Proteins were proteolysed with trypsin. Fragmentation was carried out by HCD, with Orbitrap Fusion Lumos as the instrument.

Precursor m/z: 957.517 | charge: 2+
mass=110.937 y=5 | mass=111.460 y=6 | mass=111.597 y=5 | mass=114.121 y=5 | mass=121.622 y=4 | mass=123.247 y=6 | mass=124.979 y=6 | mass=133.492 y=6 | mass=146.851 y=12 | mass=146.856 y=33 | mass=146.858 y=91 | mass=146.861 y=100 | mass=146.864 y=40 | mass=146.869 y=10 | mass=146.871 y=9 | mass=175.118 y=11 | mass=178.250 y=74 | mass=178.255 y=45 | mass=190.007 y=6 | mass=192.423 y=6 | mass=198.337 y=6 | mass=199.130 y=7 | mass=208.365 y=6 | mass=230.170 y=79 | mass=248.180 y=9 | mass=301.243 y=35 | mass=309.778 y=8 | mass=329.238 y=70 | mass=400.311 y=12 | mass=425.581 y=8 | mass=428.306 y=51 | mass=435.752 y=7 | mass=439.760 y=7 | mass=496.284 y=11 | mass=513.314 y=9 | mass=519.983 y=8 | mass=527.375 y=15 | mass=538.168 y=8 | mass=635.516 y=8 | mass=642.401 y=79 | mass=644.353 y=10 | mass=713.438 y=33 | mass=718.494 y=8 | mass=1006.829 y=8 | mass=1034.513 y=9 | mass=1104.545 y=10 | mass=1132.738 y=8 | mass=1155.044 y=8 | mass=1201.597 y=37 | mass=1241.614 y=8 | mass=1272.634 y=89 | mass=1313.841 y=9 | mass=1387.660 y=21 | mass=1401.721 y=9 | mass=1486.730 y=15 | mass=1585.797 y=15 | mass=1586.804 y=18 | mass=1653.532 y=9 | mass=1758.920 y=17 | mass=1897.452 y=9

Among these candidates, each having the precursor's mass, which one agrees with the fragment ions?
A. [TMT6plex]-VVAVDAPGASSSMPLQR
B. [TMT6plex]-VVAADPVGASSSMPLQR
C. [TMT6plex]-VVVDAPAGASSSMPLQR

C = [TMT6plex]-VVVDAPAGASSSMPLQR. Ion matches (b and y): 10 for A, 8 for B and 15 for C.

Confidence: 0.99
Assigned peaks: 1272.634 -> y13; 230.170 -> cleaved tag; 642.401 -> b4; 329.238 -> b1; 428.306 -> b2; 1201.597 -> y12; 301.243 -> a1; 713.438 -> b5; 1387.660 -> y14; 1586.804 -> y16+i; 527.375 -> b3; 1486.730 -> y15; 1585.797 -> y16; 400.311 -> a2; 496.284 -> y4-17; 175.118 -> y1; 1104.545 -> y11; 644.353 -> y5; 513.314 -> y4; 1401.721 -> b13